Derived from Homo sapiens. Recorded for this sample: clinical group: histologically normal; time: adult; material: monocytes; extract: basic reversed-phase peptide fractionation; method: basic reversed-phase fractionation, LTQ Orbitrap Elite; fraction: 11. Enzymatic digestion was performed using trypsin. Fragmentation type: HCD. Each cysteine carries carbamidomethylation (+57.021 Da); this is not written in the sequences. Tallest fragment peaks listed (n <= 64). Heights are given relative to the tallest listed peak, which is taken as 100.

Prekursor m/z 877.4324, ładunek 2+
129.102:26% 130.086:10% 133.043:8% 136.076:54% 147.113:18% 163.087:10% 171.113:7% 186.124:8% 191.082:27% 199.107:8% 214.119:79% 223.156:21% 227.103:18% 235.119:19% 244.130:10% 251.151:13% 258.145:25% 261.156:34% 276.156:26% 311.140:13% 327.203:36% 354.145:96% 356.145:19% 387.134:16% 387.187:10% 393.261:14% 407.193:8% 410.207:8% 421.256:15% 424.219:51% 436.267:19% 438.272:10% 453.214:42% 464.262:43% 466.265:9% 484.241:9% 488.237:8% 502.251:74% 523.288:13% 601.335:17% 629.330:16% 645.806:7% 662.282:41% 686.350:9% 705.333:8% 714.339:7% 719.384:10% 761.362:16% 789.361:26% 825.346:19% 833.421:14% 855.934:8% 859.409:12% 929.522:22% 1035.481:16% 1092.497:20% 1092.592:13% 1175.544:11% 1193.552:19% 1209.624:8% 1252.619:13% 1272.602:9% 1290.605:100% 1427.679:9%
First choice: (carb)-AVLHPTGPLYCPEEK
Match confidence: confident
Modified residues: carbamylation on the N-terminus | Molecular formula: C78H120N20O24S | Calculated mass: 1752.8505 Da | Precursor error: -0.1 ppm
Labelled peaks: 129.102: y1-H2O, 130.086: y1-NH3, 133.043: imm C(cam), 136.076: imm Y, 147.113: y1, 171.113: internal-PT-CO, 186.124: a2, 199.107: internal-PT, 214.119: b2, 223.156: internal-LH-CO, 227.103: internal-PE, 235.119: internal-HP, 251.151: internal-LH, 258.145: y2-H2O, 276.156: y2, 327.203: b3, 356.145: internal-PEE, 387.134: internal-CPE, 387.187: y3-H2O, 436.267: a4, 464.262: b4, 466.265: internal-PTGPL, 484.241: y4-H2O, 502.251: y4, 629.330: internal-PTGPLY, 645.806: y11++, 662.282: y5, 705.333: y12-H2O++, 714.339: y12++, 719.384: b7, 825.346: y6, 929.522: b9, 1035.481: y8, 1092.497: y9, 1092.592: b10, 1175.544: y10-H2O, 1193.552: y10, 1252.619: b11, 1272.602: y11-H2O, 1290.605: y11